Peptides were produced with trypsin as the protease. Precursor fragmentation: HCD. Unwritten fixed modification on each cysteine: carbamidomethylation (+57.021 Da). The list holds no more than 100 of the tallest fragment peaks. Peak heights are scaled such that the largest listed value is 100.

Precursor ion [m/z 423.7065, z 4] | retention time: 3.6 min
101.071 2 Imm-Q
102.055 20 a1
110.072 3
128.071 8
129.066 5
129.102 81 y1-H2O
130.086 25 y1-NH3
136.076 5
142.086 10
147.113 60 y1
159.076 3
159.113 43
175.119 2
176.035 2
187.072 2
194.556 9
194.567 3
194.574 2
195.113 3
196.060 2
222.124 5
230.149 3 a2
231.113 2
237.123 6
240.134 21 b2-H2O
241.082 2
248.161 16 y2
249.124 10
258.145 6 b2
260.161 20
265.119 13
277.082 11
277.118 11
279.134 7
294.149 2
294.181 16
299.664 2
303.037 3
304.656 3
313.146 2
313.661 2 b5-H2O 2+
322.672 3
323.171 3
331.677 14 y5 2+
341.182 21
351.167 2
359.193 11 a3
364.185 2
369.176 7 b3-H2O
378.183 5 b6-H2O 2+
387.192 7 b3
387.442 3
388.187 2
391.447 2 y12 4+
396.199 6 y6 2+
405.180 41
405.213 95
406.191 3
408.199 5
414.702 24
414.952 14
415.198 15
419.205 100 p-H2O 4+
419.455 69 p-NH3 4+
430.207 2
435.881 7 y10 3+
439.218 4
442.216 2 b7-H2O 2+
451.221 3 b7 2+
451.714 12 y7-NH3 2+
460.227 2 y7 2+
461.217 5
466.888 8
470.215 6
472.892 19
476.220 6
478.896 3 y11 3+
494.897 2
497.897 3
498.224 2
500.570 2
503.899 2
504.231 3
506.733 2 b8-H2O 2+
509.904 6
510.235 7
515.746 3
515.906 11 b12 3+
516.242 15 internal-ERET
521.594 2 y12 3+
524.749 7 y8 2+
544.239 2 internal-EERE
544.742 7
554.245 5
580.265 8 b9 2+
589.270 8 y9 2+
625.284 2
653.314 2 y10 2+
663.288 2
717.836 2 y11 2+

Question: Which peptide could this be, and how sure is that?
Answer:
1. EKEKEEQEERETK: confident